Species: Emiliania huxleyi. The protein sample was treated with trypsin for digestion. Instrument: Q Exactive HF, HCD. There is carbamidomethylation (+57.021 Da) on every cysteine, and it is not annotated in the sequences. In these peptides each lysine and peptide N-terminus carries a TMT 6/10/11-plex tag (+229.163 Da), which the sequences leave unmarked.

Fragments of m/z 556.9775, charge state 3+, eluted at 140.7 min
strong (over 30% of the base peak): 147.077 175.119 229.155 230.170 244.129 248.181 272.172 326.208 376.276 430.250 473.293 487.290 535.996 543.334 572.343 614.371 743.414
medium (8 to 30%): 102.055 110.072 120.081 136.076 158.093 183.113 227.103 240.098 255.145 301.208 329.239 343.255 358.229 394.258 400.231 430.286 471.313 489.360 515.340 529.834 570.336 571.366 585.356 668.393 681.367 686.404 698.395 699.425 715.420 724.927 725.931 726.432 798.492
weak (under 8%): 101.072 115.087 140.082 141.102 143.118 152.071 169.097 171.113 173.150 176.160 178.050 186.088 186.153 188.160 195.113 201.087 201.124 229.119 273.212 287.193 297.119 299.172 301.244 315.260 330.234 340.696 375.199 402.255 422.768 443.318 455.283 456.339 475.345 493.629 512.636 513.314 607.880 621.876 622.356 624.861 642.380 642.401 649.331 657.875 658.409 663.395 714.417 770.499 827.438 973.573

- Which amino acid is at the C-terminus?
  R, arginine.

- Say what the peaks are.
  175.119	y1 +R
272.172	y2 +P
400.231	y3 +Q
513.314	y4 +L
570.336	y5 +G
698.395	y6 +Q
827.438	y7 +E
301.208	b1 +A
430.250	b2 +E
543.334	b3 +I
614.371	b4 +A
743.414	b5 +E
158.093	y1-NH3
255.145	y2-NH3
681.367	y6-NH3
273.212	a1
402.255	a2
515.340	a3
715.420	a5
299.172	int(QGL)
101.072	imm(Q)
102.055	imm(E)
230.170	cleaved tag

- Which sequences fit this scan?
  AEIAEVEQGLQPR (prob. 0.99)

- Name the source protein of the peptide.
  Glycine cleavage system P protein (EHUX00137_LOCUS7302, A0A7S3W3A5), residues 917 to 929.

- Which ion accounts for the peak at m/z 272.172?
  That peak, m/z 272.172, is y2: the last 2 residues (PR), charge 1+.

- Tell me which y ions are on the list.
  y1, y2, y3, y4, y5, y6 and y7.